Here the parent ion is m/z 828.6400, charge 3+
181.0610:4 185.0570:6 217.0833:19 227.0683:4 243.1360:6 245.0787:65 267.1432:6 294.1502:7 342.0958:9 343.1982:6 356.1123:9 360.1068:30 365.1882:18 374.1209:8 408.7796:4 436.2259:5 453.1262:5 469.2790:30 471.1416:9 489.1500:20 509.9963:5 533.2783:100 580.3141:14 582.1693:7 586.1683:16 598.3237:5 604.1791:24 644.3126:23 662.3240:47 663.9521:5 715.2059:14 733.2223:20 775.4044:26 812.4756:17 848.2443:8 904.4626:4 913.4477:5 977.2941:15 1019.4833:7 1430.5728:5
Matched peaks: y2+ (294.1502); y3+ (365.1882); y4+ (436.2259); y5+ (533.2783); y5++ (267.1432); y6+ (662.3240); y7+ (775.4044); y9+ (1019.4833); b2+ (245.0787); b3+ (374.1209); b4+ (489.1500); b5+ (604.1791); b6+ (733.2223); b7+ (848.2443); b8+ (977.2941); y5-CH4SO+ (469.2790); y6-CH4SO+ (598.3237); y6-H2O+ (644.3126); b2-H2O+ (227.0683); b3-H2O+ (356.1123); b4-H2O+ (471.1416); b5-H2O+ (586.1683); b6-H2O+ (715.2059); a2+ (217.0833); EI internal (243.1360); EDD-H2O internal (342.0958); EDD internal (360.1068)
Rank 1: DEEDDEDEDEDEDEIEPAAM[Oxidation]K 99%
Theoretical neutral mass: 2482.8813 Da; Precursor error: +6.8 ppm; Share of listed intensity explained: 86%; Protein match: Nucleolin (NCL, P19338); Residues: 156-176; Order not shown by the fragments: D1-E2, D9-E12, D13-E14, M20-K21

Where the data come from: Organism(s): Homo sapiens. Fragmentation | HCD.